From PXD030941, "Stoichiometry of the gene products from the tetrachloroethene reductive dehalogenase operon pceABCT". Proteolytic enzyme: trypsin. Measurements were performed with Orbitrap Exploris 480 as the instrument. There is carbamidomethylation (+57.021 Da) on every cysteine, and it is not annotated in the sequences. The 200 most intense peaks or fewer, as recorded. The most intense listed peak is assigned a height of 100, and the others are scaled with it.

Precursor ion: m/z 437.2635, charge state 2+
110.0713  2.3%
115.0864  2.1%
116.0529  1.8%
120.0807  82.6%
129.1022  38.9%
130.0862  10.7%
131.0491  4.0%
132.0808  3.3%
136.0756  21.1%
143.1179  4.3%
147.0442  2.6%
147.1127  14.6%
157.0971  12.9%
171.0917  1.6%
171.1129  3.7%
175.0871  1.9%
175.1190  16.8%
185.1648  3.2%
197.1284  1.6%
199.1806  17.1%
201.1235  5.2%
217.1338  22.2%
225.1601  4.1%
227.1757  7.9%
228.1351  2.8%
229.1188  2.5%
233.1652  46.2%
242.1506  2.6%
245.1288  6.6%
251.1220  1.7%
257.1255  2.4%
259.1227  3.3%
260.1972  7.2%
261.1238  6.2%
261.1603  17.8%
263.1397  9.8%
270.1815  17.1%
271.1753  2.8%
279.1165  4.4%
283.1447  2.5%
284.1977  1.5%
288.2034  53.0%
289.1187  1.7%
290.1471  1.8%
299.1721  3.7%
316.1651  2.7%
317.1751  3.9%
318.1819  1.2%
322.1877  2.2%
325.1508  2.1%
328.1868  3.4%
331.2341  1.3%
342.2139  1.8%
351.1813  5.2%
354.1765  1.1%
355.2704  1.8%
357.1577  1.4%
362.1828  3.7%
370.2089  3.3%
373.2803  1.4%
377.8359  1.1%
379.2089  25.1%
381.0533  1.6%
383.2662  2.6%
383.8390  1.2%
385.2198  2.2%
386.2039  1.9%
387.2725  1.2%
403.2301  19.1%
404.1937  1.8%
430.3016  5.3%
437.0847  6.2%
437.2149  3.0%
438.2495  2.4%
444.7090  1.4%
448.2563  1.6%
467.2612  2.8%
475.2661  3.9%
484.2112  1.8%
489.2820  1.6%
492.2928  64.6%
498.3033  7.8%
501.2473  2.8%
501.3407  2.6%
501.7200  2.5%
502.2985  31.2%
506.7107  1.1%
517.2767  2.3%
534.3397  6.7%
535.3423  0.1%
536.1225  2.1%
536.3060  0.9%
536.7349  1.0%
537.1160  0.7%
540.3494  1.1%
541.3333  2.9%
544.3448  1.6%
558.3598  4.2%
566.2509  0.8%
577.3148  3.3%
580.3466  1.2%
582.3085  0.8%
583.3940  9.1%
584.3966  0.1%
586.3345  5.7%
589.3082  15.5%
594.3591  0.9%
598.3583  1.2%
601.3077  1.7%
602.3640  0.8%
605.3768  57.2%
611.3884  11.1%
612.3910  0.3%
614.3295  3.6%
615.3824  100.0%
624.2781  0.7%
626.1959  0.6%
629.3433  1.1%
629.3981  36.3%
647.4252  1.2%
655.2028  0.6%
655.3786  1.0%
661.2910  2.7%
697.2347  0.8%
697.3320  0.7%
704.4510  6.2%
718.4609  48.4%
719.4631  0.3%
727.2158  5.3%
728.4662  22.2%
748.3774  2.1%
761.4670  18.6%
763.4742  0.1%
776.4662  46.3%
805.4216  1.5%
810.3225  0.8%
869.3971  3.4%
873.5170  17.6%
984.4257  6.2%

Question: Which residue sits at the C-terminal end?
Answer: The residue is lysine (K).

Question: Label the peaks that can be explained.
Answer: 120.0807 = F immonium, 776.4662 = y7, 129.1022 = y1-H2O, 629.3981 = y6, 217.1338 = a2, 873.5170 = prec, 147.1127 = y1, 130.0862 = y1-NH3, 260.1972 = y2, 245.1288 = b2, 586.3345 = a6, 430.3016 = y4, 558.3598 = y5, 299.1721 = int QGL, 614.3295 = b6, 370.2089 = int AQGL, 541.3333 = y5-NH3, 501.2473 = b5, 316.1651 = b3, 257.1255 = int AQG, 355.2704 = y3-H2O, 404.1937 = int FAQG, 284.1977 = int GLL, 373.2803 = y3

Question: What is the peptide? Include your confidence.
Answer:
1. PFAQGLLK (confidence 99%)

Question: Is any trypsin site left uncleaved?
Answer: No missed sites.

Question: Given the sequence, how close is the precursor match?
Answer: The theoretical m/z is 437.2633, which gives an error of +0.5 ppm.

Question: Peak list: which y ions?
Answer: y1, y2, y3, y4, y5, y6 and y7.